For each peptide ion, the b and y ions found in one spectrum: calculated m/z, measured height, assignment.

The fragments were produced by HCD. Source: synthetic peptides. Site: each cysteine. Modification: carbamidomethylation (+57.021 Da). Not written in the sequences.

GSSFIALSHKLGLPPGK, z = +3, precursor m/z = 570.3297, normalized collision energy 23
<pre>
609.372 / 100 "y12^2"
665.914 / 97 "y13^2"
782.964 / 61 "y15^2"
739.448 / 49 "y14^2"
573.853 / 29 "y11^2"
398.240 / 23 "y4"
517.311 / 23 "y10^2"
568.345 / 15 "y6"
145.061 / 14 "b2"
571.322 / 12 "b11^2"
379.161 / 11 "b4"
681.429 / 10 "y7"
492.245 / 9 "b5"
656.375 / 7 "b13^2"
473.795 / 6 "y9^2"
405.266 / 5 "y8^2"
563.282 / 5 "b6"
781.938 / 5 "b16^2"
147.113 / 4 "y1"
599.833 / 3 "b12^2"
676.366 / 3 "b7"
232.093 / 2 "b3"
341.218 / 2 "y7^2"
514.780 / 2 "b10^2"
301.187 / 1 "y3"
</pre>

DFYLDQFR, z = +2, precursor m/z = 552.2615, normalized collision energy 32
<pre>
678.357 / 100 "y5"
841.420 / 93 "y6"
565.273 / 84 "y4"
263.103 / 52 "b2"
450.246 / 48 "y3"
175.119 / 12 "y1"
426.166 / 10 "b3"
322.187 / 9 "y2"
283.140 / 5 "y4^2"
421.214 / 3 "y6^2"
</pre>

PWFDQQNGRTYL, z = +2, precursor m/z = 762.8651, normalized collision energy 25
<pre>
1241.591 / 100 "y10"
284.139 / 77 "b2"
697.318 / 45 "b11^2"
1094.522 / 41 "y9"
979.496 / 36 "y8"
714.339 / 23 "y11^2"
723.378 / 23 "y6"
546.235 / 18 "b4"
615.786 / 18 "b10^2"
851.437 / 18 "y7"
431.208 / 14 "b3"
1427.670 / 14 "y11"
295.165 / 9 "y2"
565.262 / 9 "b9^2"
609.336 / 9 "y5"
674.293 / 9 "b5"
1129.517 / 9 "b9"
</pre>

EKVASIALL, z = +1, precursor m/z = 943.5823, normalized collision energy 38
<pre>
258.145 / 100 "b2"
357.213 / 71 "b3"
428.250 / 36 "b4"
515.282 / 14 "b5"
628.366 / 13 "b6"
699.404 / 10 "b7"
245.186 / 9 "y2"
</pre>

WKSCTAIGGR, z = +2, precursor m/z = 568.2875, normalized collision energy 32
<pre>
821.393 / 100 "y8"
475.248 / 25 "y9^2"
734.361 / 13 "y7"
315.182 / 9 "b2"
574.331 / 7 "y6"
289.162 / 6 "y3"
949.488 / 6 "y9"
473.283 / 5 "y5"
175.119 / 2 "y1"
402.214 / 2 "b3"
402.246 / 2 "y4"
</pre>

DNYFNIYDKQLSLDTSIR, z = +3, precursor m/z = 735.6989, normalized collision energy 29
<pre>
791.426 / 100 "y7"
230.077 / 77 "b2"
906.978 / 57 "y15^2"
591.310 / 46 "y5"
833.444 / 37 "y14^2"
704.394 / 36 "y6"
476.283 / 35 "y4"
719.880 / 32 "y12^2"
904.510 / 32 "y8"
393.140 / 27 "b3"
988.510 / 24 "y16^2"
1032.568 / 18 "y9"
776.422 / 15 "y13^2"
175.119 / 11 "y1"
580.835 / 11 "y10^2"
1301.580 / 9 "b10"
1275.690 / 8 "y11"
767.336 / 6 "b6"
1438.754 / 6 "y12"
1160.663 / 5 "y10"
375.235 / 4 "y3"
540.209 / 4 "b4"
587.264 / 4 "b9^2"
638.349 / 3 "y11^2"
654.252 / 3 "b5"
1173.521 / 3 "b9"
</pre>

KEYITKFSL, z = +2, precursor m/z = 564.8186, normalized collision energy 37
<pre>
219.134 / 100 "y2"
595.345 / 62 "y5"
635.340 / 62 "b5"
494.297 / 57 "y4"
132.102 / 43 "y1"
258.145 / 43 "b2"
421.208 / 29 "b3"
534.292 / 29 "b4"
763.435 / 24 "b6"
366.202 / 19 "y3"
871.492 / 19 "y7"
708.429 / 14 "y6"
910.503 / 10 "b7"
455.755 / 5 "b7^2"
499.271 / 5 "b8^2"
1000.535 / 5 "y8"
</pre>

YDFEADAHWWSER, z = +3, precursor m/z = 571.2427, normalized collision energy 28
<pre>
717.315 / 100 "y11^2"
774.829 / 59 "y12^2"
579.260 / 53 "y9^2"
279.098 / 43 "b2"
643.781 / 38 "y10^2"
763.352 / 30 "y5"
577.273 / 22 "y4"
486.228 / 17 "y7^2"
900.411 / 12 "y6"
391.194 / 10 "y3"
450.709 / 10 "y6^2"
543.741 / 10 "y8^2"
175.119 / 8 "y1"
426.166 / 6 "b3"
1157.512 / 6 "y9"
971.448 / 5 "y7"
1086.475 / 5 "y8"
304.162 / 3 "y2"
555.209 / 2 "b4"
1286.555 / 2 "y10"
</pre>

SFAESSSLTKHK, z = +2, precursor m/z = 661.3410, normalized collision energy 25
<pre>
544.291 / 100 "y10^2"
887.495 / 64 "y8"
1087.574 / 59 "y10"
235.108 / 58 "b2"
284.172 / 39 "y2"
306.145 / 39 "b3"
1016.537 / 36 "y9"
800.462 / 28 "y7"
508.772 / 25 "y9^2"
147.113 / 18 "y1"
435.187 / 18 "b4"
617.825 / 18 "y11^2"
713.430 / 17 "y6"
513.314 / 11 "y4"
588.288 / 11 "b11^2"
626.398 / 11 "y5"
1038.510 / 9 "b10"
412.267 / 7 "y3"
522.219 / 6 "b5"
910.415 / 5 "b9"
1175.569 / 4 "b11"
444.251 / 3 "y8^2"
809.368 / 3 "b8"
</pre>

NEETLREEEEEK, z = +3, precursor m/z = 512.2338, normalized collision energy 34
<pre>
581.783 / 100 "y9^2"
646.304 / 62 "y10^2"
531.259 / 36 "y8^2"
147.113 / 29 "y1"
276.155 / 28 "y2"
474.717 / 27 "y7^2"
710.826 / 21 "y11^2"
244.093 / 12 "b2"
534.241 / 10 "y4"
405.198 / 7 "y3"
792.326 / 7 "y6"
663.283 / 5 "y5"
948.427 / 2 "y7"
1162.559 / 2 "y9"
</pre>

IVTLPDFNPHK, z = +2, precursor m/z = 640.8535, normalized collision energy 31
<pre>
854.416 / 100 "y7"
1068.547 / 39 "y9"
314.207 / 35 "b3"
213.160 / 33 "b2"
427.711 / 29 "y7^2"
147.113 / 24 "y1"
381.224 / 22 "y3"
642.336 / 16 "y5"
967.500 / 11 "y8"
484.253 / 6 "y8^2"
757.363 / 4 "y6"
284.172 / 3 "y2"
495.267 / 3 "y4"
584.311 / 3 "y10^2"
1134.594 / 3 "b10"
427.292 / 2 "b4"
534.777 / 2 "y9^2"
1167.616 / 2 "y10"
</pre>

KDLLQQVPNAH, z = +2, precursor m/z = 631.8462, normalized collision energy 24
<pre>
438.210 / 100 "y4"
156.077 / 70 "y1"
825.483 / 56 "b7"
1107.616 / 33 "b10"
537.278 / 19 "y5"
793.395 / 19 "y7"
470.297 / 16 "b4"
227.114 / 14 "y2"
665.337 / 14 "y6"
906.479 / 13 "y8"
357.213 / 11 "b3"
726.414 / 11 "b6"
1019.563 / 11 "y9"
1134.590 / 11 "y10"
244.129 / 10 "b2"
598.356 / 10 "b5"
1036.579 / 8 "b9"
341.157 / 4 "y3"
554.311 / 4 "b10^2"
518.793 / 2 "b9^2"
922.536 / 1 "b8"
</pre>

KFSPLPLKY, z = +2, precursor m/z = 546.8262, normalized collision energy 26
<pre>
783.476 / 100 "b7"
817.482 / 50 "y7"
964.550 / 46 "y8"
520.313 / 41 "y4"
310.176 / 39 "y2"
573.340 / 39 "b5"
182.081 / 26 "y1"
730.450 / 23 "y6"
276.171 / 16 "b2"
911.571 / 16 "b8"
363.203 / 14 "b3"
456.289 / 7 "b8^2"
423.260 / 4 "y3"
670.392 / 4 "b6"
335.700 / 3 "b6^2"
633.397 / 3 "y5"
</pre>

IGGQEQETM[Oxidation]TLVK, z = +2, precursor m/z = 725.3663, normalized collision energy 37
<pre>
147.113 / 100 "y1"
246.181 / 92 "y2"
171.113 / 58 "b2"
708.396 / 46 "y6"
460.313 / 45 "y4"
359.265 / 40 "y3"
837.439 / 39 "y7"
356.193 / 29 "b4"
1094.540 / 26 "y9"
228.134 / 21 "b3"
607.348 / 20 "y5"
965.497 / 19 "y8"
485.235 / 12 "b5"
843.384 / 7 "b8"
1336.641 / 7 "y12"
742.337 / 6 "b7"
</pre>